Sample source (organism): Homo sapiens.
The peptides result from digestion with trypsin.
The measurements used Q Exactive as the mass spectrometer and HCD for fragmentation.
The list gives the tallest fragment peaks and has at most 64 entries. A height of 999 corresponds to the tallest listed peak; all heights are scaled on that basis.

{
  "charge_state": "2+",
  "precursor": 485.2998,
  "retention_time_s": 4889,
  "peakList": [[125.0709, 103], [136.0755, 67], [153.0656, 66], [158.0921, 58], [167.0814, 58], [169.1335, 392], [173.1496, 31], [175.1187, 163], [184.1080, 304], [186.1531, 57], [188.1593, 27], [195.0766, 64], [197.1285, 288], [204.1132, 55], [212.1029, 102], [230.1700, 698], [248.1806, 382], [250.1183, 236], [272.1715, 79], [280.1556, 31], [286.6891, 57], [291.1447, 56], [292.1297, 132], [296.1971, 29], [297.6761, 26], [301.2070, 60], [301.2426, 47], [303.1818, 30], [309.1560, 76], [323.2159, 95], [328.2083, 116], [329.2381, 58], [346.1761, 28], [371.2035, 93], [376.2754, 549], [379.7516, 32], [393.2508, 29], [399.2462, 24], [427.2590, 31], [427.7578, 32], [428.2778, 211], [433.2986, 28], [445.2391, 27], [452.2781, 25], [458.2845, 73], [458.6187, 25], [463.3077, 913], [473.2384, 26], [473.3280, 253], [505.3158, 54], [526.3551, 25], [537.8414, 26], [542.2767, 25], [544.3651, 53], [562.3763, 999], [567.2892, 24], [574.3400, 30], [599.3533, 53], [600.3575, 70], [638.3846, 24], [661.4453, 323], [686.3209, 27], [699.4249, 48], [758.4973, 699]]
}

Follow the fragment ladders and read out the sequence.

The precursor is at m/z 485.2998, its charge is 2+, and its neutral mass is 968.585 Da.

From the C-terminus, the y series, with water plus one proton (19.018) as its origin:
y1 376.2754: +357.2576 = K(+229.16)
y2 463.3077: +87.0323 = S
y3 562.3763: +99.0686 = V
y4 661.4453: +99.0690 = V
y5 758.4973: +97.0520 = P
Mass difference, last y ion to MH+: 211.10 = perhaps N + P (order unknown)

Take a proton (1.007) as the start and read the b series from the N-terminus:
b2 212.1029: +211.0956 = perhaps N + P (order unknown)
b3 309.1560: +97.0531 = P

Partial sequence: <211.0956>PVVSK[+229.1629].

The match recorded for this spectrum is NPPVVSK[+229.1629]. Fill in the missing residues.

211.0956 Da is NP, whose residues add up to 211.096.
Total: 968.586 Da calculated, 968.585 Da from the precursor.

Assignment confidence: 0.99
Assignments: 376.28 [y1+]; 463.31 [y2+]; 562.38 [y3+]; 661.45 [y4+]; 758.50 [y5+]; 379.75 [y5++]; 428.28 [y6++]; 212.10 [b2+]; 309.16 [b3+]; 544.37 [y3-H2O+]; 195.08 [b2-NH3+]; 291.14 [b3-H2O+]; 292.13 [b3-NH3+]; 184.11 [a2+]; 169.13 [internal PV-CO]; 197.13 [internal PV]; 296.20 [internal PVV]; 393.25 [internal PPVV]; 230.17 [tag ion]